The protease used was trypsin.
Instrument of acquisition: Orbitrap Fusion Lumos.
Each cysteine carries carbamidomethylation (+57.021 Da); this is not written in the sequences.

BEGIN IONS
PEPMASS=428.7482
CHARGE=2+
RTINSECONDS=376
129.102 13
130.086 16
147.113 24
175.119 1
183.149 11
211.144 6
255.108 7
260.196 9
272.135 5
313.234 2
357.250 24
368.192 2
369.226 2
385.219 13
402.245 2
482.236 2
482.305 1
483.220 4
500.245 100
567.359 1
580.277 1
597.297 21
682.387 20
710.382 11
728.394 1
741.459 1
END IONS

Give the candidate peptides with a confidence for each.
{"DRLDPLK": "99%"}

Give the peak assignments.
y1-H2O 129.10; y1-NH3 130.09; y1 147.11; internal PL-CO 183.15; internal PL 211.14; b2-NH3 255.11; y2 260.20; b2 272.14; y3 357.25; b3-NH3 368.19; b3 385.22; b4-H2O 482.24; b4-NH3 483.22; b4 500.25; b5-NH3 580.28; b5 597.30; a6 682.39; b6 710.38; y6 741.46

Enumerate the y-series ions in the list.
y1, y2, y3 and y6.

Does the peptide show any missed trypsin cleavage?
Total missed: 1 (after R2).

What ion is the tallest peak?
Peak m/z 500.245 -> b4: the first 4 residues (DRLD), charge 1+.

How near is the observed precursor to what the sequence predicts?
The calculated m/z comes out at 428.7480, for an error of +0.5 ppm.